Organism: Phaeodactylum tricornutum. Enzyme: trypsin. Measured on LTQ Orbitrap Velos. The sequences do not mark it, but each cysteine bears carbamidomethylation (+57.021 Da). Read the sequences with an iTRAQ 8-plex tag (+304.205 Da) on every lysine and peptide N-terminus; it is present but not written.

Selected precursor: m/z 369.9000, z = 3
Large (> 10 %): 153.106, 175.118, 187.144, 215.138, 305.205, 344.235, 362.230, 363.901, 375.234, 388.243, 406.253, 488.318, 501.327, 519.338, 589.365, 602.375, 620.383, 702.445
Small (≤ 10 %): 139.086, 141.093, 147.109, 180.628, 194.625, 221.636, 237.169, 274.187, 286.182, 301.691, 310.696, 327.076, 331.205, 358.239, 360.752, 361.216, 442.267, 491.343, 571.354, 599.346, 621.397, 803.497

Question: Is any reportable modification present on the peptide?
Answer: Negative.

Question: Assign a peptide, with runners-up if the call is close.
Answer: TITITVR
Chance of being right: 90%
Next best: n/a

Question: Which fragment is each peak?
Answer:
589.365 → y5+
375.234 → y3+
406.253 → b1+
488.318 → y4+
519.338 → b2+
187.144 → int. IT-CO
363.901 → precursor-H2O+++
175.118 → y1+
620.383 → b3+
602.375 → b3-H2O+
702.445 → y6+
501.327 → b2-H2O+
215.138 → int. IT
274.187 → y2+
286.182 → y5-H2O++
491.343 → a2+
571.354 → y5-H2O+

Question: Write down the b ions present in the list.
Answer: b1, b2 and b3.

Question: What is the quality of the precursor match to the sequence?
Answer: Since the calculated m/z is 369.9061, the error works out to -16.6 ppm.

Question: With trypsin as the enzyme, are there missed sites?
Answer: None present.

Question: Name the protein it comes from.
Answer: Uncharacterized protein (PTTT1_LOCUS31258, A0A8J9X5F0), residues 60 to 66.